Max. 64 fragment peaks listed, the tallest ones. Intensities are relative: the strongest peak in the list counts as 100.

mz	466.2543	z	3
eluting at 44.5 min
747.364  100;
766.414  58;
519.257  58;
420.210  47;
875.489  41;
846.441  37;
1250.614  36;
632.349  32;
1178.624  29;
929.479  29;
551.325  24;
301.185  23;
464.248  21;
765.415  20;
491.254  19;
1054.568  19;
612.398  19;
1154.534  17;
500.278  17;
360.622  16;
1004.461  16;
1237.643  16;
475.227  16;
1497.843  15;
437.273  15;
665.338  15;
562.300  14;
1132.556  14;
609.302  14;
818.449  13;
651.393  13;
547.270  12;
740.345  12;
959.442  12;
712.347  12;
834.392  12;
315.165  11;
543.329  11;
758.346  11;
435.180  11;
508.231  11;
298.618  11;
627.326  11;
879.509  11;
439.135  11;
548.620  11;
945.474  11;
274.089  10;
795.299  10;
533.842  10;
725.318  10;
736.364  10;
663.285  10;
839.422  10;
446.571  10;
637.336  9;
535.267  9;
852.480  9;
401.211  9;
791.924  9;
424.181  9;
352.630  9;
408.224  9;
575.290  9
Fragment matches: none
Proposed sequence: no reliable match
Neutral mass: 1395.741 Da

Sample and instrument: Source organism: Homo sapiens. Conditions of this sample: material: esophageal biopsy. enzyme=trypsin. The experiment used timsTOF Pro 2 as its mass spectrometer.